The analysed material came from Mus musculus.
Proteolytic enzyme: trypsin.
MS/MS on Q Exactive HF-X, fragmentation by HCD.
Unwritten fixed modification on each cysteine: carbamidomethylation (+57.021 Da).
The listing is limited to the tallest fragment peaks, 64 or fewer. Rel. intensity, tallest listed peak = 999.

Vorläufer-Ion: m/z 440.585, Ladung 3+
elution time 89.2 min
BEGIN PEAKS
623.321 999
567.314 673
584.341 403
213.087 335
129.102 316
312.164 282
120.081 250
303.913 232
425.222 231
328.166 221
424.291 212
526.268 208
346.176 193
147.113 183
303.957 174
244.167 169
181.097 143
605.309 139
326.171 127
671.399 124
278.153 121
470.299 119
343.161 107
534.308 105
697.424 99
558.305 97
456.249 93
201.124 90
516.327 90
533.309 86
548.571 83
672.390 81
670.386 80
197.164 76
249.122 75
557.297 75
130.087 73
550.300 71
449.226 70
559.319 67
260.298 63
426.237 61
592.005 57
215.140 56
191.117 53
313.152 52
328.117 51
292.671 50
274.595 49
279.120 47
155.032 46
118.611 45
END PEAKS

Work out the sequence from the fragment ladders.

A precursor at m/z 440.585 with charge 3+ means a neutral mass of 1318.733 Da.

y series, reading in from the C-terminus, initial value water plus a proton (19.018):
y1 147.113: +128.095 = K
y2 278.153: +131.040 = M
y3 425.222: +147.069 = F
y4 526.268: +101.046 = T
y5 623.321: +97.053 = P
Difference between MH+ and the last y ion: 696.42 = unidentified residues

b series, reading in from the N-terminus, initial value a proton (1.007):
b? 470.299: +469.292 = unidentified residues
b? 584.341: +114.042 = N
b? 697.424: +113.083 = L/I

Reading, N- to C-terminus: [469.292 Da]NLPTFMK (unresolved stretches are given as masses). L = Leu or Ile.

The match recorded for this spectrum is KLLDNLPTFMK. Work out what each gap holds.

Gap 469.292 -> KLLD (469.290)
The peptide's calculated mass is 1318.732 Da.

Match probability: 0.99
Fragment assignments: 147.113 -> y1; 278.153 -> y2; 425.222 -> y3; 526.268 -> y4; 623.321 -> y5; 312.164 -> y5(2+); 470.299 -> b4; 584.341 -> b5; 292.671 -> b5(2+); 697.424 -> b6; 129.102 -> y1-18; 130.087 -> y1-17; 605.309 -> y5-18; 567.314 -> b5-17; 249.122 -> internal TF; 328.166 -> internal PTF-18; 343.161 -> internal LDN; 346.176 -> internal PTF; 426.237 -> internal NLPT; 120.081 -> Imm-F